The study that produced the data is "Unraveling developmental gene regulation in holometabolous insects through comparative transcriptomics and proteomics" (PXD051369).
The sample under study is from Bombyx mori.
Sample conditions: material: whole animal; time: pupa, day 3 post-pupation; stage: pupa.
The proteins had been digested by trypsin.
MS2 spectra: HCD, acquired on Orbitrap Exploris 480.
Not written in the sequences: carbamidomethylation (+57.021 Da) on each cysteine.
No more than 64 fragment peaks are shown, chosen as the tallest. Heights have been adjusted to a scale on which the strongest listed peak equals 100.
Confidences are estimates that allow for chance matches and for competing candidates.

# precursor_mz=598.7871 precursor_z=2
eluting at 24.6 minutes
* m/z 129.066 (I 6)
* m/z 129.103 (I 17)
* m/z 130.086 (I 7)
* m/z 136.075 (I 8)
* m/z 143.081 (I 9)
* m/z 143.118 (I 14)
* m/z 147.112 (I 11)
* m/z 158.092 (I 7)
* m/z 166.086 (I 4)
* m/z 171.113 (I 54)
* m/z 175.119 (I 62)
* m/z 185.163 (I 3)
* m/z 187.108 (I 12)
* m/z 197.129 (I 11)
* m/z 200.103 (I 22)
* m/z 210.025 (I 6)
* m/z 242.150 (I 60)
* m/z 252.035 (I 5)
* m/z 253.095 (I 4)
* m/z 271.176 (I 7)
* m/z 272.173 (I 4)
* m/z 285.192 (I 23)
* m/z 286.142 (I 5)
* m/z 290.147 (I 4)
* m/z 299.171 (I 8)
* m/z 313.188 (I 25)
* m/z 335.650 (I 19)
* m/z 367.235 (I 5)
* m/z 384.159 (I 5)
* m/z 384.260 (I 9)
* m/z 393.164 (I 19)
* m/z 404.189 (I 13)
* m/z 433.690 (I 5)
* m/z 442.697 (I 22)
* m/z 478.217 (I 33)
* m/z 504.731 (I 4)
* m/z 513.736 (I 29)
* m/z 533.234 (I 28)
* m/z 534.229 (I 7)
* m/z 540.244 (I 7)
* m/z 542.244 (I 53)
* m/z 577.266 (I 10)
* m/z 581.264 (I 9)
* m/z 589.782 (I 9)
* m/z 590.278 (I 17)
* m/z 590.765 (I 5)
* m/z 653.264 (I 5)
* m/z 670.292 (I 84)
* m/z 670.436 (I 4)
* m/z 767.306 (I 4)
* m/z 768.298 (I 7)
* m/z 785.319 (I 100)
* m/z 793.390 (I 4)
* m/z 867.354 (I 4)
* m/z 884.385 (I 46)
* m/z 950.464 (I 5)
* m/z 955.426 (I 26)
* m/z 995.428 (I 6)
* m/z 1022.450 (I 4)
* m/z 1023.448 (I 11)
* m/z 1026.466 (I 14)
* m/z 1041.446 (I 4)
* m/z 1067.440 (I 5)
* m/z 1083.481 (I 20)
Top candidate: LGAAVDHENDR - almost certain
Modified residues: none
Molecular formula: C48H77N17O19
Theoretical neutral mass: 1195.5582 Da
Error: +1.2 ppm
Intensity explained: 83%
Neutral mass: 1195.560 Da
Order not fixed by the main ion series: none
Assigned peaks:
785.319 y6
670.292 y5
175.119 y1
242.150 b3
171.113 b2
542.244 y10(2+)
884.385 y7
478.217 y8(2+)
513.736 y9(2+)
533.234 y4
955.426 y8
313.188 b4
285.192 a4
442.697 y7(2+)
200.103 internal GAA
1083.481 y10
335.650 y5(2+)
393.164 y6(2+)
590.278 precursor-NH3(2+)
1026.466 y9
143.118 a2
404.189 y3
589.782 precursor-H2O(2+)
143.081 internal AA
299.171 internal GAAV
158.092 y1-NH3
768.298 y6-NH3
129.066 internal GA
384.159 y6-H2O(2+)
433.690 y7-H2O(2+)
286.142 internal AVD
653.264 y5-NH3
1022.450 b10
793.390 b8
290.147 y2
767.306 y6-H2O
504.731 y9-H2O(2+)
867.354 y7-NH3
253.095 internal DH